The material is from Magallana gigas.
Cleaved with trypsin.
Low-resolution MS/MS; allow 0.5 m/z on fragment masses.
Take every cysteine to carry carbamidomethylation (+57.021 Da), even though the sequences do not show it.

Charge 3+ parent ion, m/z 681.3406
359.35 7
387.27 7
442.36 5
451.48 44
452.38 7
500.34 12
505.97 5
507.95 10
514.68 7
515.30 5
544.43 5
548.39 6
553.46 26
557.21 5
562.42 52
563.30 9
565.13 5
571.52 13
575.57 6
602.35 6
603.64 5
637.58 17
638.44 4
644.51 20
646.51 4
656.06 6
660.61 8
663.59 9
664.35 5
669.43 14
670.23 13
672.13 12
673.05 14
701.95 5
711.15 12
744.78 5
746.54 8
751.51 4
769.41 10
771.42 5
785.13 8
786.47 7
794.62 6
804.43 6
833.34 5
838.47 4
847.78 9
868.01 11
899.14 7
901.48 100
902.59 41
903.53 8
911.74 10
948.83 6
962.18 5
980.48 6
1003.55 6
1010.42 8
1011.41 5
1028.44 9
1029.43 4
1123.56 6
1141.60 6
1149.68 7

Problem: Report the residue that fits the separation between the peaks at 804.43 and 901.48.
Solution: The spacing of 97.05 matches proline (P), whose residue mass is 97.05.

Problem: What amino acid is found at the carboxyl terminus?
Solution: K, that is, lysine.

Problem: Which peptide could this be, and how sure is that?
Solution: GYQTTAFSATLPSDQDIVK (near certain)

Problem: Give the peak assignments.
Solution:
* 602.35 = y5
* 804.43 = y7
* 901.48 = y8
* 451.48 = y8++
* 507.95 = y9++
* 637.58 = y12++
* 711.15 = y13++
* 746.54 = y14++
* 847.78 = y16++
* 911.74 = y17++
* 769.41 = b7
* 1028.44 = b10
* 1141.60 = b11
* 571.52 = b11++
* 663.59 = b13++
* 785.13 = b15++
* 786.47 = y7-H2O
* 1010.42 = b10-H2O
* 1123.56 = b11-H2O
* 562.42 = b11-H2O++
* 902.59 = y8 M+1
* 1011.41 = b10-H2O M+1
* 1029.43 = b10 M+1

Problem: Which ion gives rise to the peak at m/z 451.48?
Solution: m/z 451.48 = y8++; the last 8 residues (PSDQDIVK), charge 2+.

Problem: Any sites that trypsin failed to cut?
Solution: Zero missed sites.

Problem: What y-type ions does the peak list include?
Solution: y5, y7, y8, y9, y12, y13, y14, y16 and y17.